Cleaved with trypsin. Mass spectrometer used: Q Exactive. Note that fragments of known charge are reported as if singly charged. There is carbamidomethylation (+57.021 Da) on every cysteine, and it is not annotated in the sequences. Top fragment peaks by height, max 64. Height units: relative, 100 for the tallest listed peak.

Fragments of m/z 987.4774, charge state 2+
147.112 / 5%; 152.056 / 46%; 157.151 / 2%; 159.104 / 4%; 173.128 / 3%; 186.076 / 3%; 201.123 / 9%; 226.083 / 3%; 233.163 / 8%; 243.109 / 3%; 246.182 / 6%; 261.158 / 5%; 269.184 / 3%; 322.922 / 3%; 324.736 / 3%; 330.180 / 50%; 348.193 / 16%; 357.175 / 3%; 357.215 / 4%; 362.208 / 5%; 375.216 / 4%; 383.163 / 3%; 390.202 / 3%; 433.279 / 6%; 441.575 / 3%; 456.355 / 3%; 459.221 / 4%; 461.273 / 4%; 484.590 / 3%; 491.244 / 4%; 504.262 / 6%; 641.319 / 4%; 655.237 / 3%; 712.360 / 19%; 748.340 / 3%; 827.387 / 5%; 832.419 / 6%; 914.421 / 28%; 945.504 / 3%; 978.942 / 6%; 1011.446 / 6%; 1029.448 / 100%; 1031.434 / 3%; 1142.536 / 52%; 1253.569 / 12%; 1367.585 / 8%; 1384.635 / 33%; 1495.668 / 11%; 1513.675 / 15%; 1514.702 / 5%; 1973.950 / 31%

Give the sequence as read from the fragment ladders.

At charge 2+, a precursor m/z of 987.4774 gives a neutral mass of 1972.940 Da.

y fragments, read from the C-terminus, starting with one water and one proton (19.018):
y1 147.112: +128.094 = K
y2 246.182: +99.070 = V
y4 504.262: +258.080 = possibly E + E
y5 641.319: +137.057 = H
y6 712.360: +71.041 = A
y7 827.387: +115.027 = D
y8 914.421: +87.034 = S
y9 1029.448: +115.027 = possibly D
y10 1142.536: +113.088 = L/I
y12 1384.635: +242.099 = tentatively N + Q, order unknown
y13 1513.675: +129.040 = E
Spacing between the final y ion and MH+: 460.27 = a stretch that the mass alone does not identify

b ions in order from the N-terminus, measured from a proton (1.007):
b2 201.123: +200.116 = tentatively L/I + S, or T + V, order unknown
b3 348.193: +147.070 = F
b4 461.273: +113.080 = L/I
b? 832.419: +371.146 = a stretch that the mass alone does not identify
b? 945.504: +113.085 = L/I

Partial sequence: [200.116 Da]FLE[242.099 Da]L[115.027 Da]SDAH[258.080 Da]VK. Read L as L or I.

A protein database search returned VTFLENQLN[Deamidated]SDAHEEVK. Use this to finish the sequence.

VT weighs 200.116, for the gap of 200.116.
NQ weighs 242.102, for the gap of 242.099.
N[Deamidated] weighs 115.027, for the gap of 115.027.
EE weighs 258.085, for the gap of 258.080.
Total: 1972.938 Da calculated, 1972.940 Da from the precursor.

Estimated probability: 99%
Peak annotations: y1 = 147.11; a2 = 173.13; b2 = 201.12; int. FL-28 = 233.16; int. NQ = 243.11; y2 = 246.18; int. FL = 261.16; b3-18 = 330.18; b3 = 348.19; int. LEN = 357.18; y3-18 = 357.22; int. TFL = 362.21; int. FLE = 390.20; a4 = 433.28; b4 = 461.27; y4 = 504.26; y5 = 641.32; y6 = 712.36; y13-18^2 = 748.34; y7 = 827.39; b7 = 832.42; y8 = 914.42; b8 = 945.50; y9-18 = 1011.45; y9 = 1029.45; y10 = 1142.54; y11-17 = 1253.57; y12-17 = 1367.59; y12 = 1384.64; y13-18 = 1495.67; y13 = 1513.68; precursor = 1973.95